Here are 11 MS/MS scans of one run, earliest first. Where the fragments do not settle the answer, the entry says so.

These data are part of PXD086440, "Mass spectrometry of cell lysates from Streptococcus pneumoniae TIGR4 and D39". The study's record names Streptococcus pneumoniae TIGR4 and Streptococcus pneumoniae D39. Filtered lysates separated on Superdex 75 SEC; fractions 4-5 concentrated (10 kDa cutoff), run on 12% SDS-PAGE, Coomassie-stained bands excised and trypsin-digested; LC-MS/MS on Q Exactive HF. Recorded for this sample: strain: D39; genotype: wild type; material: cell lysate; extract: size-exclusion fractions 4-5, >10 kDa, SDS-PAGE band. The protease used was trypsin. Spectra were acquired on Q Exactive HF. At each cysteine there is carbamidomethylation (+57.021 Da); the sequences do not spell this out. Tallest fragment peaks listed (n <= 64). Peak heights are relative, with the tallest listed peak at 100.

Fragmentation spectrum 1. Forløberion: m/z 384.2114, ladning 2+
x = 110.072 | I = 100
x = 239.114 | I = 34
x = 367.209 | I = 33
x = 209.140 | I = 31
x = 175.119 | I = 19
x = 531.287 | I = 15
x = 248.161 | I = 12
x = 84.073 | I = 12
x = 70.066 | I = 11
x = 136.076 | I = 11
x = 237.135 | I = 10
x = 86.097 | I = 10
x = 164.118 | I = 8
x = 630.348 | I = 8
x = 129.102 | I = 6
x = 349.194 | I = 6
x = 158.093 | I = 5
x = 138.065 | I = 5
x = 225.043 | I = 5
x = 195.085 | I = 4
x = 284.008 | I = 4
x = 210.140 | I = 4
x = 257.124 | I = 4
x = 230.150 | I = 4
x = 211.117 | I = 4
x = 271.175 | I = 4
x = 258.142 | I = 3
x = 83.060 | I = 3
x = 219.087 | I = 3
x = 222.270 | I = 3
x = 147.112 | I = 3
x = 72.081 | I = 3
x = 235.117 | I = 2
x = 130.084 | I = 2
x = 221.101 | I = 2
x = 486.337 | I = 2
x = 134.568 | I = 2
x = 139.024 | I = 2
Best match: no peptide assigned

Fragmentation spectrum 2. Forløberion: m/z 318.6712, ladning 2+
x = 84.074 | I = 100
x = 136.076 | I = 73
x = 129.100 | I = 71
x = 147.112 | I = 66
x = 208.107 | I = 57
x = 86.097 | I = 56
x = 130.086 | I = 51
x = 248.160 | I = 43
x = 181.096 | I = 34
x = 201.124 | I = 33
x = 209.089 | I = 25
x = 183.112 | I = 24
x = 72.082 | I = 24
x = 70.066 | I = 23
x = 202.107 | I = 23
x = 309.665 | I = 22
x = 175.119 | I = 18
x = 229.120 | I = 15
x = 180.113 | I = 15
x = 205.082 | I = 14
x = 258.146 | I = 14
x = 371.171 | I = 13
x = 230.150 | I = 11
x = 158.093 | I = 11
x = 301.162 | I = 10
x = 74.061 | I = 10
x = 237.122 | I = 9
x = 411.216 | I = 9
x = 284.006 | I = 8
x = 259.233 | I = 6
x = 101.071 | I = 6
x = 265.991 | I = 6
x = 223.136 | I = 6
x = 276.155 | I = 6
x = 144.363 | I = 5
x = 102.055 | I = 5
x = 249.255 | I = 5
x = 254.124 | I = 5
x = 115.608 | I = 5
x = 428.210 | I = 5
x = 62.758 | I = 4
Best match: none found

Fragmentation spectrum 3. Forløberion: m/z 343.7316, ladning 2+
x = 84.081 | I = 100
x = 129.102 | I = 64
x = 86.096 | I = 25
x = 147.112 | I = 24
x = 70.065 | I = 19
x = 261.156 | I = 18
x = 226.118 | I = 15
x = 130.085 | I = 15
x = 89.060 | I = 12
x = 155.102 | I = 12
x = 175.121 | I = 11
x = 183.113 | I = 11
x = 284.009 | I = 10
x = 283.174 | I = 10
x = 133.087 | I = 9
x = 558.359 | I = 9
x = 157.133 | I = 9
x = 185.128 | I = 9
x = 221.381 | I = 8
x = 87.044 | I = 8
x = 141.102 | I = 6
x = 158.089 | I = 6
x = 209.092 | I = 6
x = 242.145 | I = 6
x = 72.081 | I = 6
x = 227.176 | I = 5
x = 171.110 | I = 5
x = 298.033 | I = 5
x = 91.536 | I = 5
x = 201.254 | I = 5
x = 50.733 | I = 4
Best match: unidentified

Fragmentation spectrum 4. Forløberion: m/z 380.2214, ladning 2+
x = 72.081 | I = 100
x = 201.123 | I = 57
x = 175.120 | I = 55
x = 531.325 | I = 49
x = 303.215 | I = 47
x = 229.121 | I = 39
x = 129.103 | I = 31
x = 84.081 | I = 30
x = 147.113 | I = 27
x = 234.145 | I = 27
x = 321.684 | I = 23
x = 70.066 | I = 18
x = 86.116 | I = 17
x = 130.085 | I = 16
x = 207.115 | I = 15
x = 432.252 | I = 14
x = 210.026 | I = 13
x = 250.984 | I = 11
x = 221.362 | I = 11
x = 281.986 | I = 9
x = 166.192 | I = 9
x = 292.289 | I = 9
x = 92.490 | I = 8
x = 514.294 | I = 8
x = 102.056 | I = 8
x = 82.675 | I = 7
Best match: none found

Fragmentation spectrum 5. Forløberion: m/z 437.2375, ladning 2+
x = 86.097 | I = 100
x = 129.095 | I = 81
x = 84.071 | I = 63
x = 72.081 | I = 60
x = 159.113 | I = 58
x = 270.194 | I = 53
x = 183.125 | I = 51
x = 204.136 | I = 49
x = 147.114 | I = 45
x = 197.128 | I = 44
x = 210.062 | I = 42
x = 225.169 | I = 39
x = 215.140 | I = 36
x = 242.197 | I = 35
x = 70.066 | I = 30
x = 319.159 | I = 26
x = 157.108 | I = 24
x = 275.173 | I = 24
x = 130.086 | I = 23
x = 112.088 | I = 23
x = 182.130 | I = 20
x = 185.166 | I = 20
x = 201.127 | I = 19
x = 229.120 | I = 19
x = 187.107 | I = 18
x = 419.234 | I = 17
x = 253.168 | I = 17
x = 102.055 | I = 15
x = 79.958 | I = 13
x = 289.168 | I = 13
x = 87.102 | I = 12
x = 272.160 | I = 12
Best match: unidentified

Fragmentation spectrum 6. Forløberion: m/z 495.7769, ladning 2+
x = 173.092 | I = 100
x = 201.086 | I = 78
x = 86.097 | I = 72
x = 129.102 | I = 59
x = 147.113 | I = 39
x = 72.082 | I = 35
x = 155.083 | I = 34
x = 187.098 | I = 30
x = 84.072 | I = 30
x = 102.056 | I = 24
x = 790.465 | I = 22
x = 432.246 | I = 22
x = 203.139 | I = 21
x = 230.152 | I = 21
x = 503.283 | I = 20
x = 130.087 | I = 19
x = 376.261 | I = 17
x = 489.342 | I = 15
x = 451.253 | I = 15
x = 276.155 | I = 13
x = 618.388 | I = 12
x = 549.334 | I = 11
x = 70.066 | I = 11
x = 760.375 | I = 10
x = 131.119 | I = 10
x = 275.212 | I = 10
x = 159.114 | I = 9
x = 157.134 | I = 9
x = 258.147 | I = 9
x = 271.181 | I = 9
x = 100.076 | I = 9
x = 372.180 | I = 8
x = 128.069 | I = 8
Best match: TATLNLTEK - 0.55
Fragment assignments: 86.097 immonium L/I, 102.056 immonium E, 129.102 y1-H2O, 130.087 y1-NH3, 147.113 y1, 155.083 b2-H2O, 173.092 b2, 258.147 y2-H2O, 276.155 y2

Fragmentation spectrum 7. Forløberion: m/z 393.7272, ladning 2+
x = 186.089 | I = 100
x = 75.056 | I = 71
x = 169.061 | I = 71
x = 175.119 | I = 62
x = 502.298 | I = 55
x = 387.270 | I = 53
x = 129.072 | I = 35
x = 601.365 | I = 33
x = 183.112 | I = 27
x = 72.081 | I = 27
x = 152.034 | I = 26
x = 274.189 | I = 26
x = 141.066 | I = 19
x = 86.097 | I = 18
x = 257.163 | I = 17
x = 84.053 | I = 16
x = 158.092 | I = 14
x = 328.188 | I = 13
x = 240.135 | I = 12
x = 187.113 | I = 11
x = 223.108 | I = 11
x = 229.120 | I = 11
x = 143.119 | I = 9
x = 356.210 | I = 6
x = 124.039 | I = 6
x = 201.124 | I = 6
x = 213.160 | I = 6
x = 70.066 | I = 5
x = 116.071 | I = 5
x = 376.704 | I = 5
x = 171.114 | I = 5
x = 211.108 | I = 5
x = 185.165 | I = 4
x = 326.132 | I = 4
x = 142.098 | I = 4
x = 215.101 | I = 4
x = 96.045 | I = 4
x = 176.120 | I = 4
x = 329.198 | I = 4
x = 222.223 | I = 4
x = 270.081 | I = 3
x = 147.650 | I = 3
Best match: GQVDLVR - 0.90
Molecular formula: C33H59N11O11; Error: +0.4 ppm; Intensity explained: 64%; Organism: Streptococcus pneumoniae
Fragment assignments: 72.081 immonium V, 86.097 immonium L/I, 158.092 a2, 169.061 b2-NH3, 175.119 y1, 185.165 internal-LV-CO, 186.089 b2, 201.124 internal-DL-CO, 213.160 internal-LV, 215.101 internal-VD, 229.120 internal-DL, 257.163 a3, 274.189 y2, 328.188 internal-VDL, 356.210 y6-H2O²⁺, 387.270 y3, 502.298 y4, 601.365 y5

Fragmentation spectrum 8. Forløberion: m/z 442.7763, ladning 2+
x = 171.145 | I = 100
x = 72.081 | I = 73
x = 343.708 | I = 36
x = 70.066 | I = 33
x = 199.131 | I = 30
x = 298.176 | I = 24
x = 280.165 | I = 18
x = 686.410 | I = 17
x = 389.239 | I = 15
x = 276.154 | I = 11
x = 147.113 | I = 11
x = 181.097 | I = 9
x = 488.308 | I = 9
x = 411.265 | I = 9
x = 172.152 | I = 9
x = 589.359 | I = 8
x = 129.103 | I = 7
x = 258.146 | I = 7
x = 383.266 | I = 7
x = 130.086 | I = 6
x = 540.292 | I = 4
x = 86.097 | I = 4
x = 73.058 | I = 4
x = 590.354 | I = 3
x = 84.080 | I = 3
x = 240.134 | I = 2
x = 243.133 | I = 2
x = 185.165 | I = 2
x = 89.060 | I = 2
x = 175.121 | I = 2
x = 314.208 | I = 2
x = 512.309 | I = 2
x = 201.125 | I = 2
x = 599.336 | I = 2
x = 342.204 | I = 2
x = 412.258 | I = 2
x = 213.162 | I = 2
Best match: VVPTVIEK - 0.95
Molecular formula: C41H73N9O12; Error: +0.2 ppm; Intensity explained: 61%; Organism: Streptococcus pneumoniae
Fragment assignments: 70.066 immonium P, 72.081 immonium V, 84.080 immonium K-NH3, 86.097 immonium L/I, 129.103 y1-H2O, 130.086 y1-NH3, 147.113 y1, 185.165 internal-VI-CO, 201.125 internal-TV, 213.162 internal-VI, 243.133 internal-IE, 258.146 y2-H2O, 276.154 y2, 280.165 internal-VPT-H2O, 298.176 internal-VPT, 314.208 internal-TVI, 342.204 internal-VIE, 343.708 y6²⁺, 389.239 y3, 488.308 y4, 589.359 y5, 686.410 y6

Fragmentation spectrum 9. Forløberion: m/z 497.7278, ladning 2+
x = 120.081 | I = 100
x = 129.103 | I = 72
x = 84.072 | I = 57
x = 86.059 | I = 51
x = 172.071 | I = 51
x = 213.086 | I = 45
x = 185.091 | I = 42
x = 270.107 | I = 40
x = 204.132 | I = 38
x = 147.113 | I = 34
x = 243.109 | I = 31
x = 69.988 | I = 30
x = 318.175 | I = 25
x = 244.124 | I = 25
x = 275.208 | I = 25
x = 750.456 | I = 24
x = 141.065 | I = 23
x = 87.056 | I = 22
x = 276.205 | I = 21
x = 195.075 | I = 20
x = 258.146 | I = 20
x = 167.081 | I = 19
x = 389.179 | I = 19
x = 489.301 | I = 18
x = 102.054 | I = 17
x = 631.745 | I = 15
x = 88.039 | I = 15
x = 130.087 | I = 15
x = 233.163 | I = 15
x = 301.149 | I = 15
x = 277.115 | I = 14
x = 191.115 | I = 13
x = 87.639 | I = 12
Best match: no peptide assigned

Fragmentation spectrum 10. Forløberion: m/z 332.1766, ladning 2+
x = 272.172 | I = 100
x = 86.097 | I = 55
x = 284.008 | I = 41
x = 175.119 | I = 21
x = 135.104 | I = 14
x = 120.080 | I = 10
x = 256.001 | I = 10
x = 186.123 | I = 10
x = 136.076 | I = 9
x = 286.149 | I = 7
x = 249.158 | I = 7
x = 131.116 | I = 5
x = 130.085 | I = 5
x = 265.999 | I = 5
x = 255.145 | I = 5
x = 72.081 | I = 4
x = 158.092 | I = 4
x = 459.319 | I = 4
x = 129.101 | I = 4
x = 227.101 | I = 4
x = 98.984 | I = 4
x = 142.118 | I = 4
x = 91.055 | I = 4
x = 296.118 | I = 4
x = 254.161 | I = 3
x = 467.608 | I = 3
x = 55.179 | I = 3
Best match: no confident match

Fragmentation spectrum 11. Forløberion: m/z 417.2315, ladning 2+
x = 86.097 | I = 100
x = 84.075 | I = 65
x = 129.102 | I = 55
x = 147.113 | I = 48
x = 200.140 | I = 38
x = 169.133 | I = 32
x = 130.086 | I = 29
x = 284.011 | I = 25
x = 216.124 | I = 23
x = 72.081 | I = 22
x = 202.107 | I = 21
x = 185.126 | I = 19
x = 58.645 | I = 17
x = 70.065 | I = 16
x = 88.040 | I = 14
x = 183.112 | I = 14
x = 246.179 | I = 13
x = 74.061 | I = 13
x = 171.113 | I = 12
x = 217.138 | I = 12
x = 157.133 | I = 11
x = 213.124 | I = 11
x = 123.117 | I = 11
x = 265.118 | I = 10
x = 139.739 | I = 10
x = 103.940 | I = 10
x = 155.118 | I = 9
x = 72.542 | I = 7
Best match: unassigned